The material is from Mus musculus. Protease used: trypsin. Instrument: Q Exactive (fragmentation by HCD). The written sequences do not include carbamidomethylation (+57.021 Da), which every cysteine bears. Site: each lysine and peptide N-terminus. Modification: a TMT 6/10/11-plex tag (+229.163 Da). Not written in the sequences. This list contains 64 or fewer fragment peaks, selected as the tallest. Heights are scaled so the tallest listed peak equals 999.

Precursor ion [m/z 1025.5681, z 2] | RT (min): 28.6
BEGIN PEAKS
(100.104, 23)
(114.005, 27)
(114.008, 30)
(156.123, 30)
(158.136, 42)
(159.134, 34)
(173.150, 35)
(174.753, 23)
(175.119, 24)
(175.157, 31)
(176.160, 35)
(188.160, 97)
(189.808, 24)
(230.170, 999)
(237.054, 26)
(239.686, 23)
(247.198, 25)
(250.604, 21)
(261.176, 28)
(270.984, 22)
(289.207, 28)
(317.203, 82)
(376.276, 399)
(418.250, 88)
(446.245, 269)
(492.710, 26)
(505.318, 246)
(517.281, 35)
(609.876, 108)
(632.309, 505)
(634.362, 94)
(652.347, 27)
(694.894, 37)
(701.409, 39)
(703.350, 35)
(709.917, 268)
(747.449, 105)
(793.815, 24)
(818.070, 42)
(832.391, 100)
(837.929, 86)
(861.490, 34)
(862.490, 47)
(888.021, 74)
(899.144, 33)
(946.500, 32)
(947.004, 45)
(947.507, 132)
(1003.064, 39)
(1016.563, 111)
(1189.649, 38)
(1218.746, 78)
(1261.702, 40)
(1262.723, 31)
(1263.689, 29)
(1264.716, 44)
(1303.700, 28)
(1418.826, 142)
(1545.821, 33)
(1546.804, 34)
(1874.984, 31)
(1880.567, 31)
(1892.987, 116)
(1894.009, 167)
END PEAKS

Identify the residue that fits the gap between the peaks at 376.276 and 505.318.
It works out to 129.042, which fits glutamate (E) (residue mass 129.043).

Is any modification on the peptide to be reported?
None.

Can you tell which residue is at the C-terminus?
That is lysine (K).

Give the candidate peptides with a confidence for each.
1) SEADAEKNLEEK: secure, 99%

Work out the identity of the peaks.
376.28 is y1 +K | 505.32 is y2 +E | 634.36 is y3 +E | 747.45 is y4 +L | 861.49 is y5 +N | 1218.75 is y6 +K | 609.88 is y6^2 | 1418.83 is y8 +AE | 709.92 is y8^2 | 317.20 is b1 +S | 446.25 is b2 +E | 517.28 is b3 +A | 632.31 is b4 +D | 703.35 is b5 +A | 832.39 is b6 +E | 1189.65 is b7 +K | 1303.70 is b8 +N | 652.35 is b8^2 | 1545.82 is b10 +LE | 837.93 is b11^2 +E | 701.41 is y8-NH3^2 | 289.21 is a1 | 418.25 is a2 | 1016.56 is precursor-H2O^2 | 230.17 is whole tag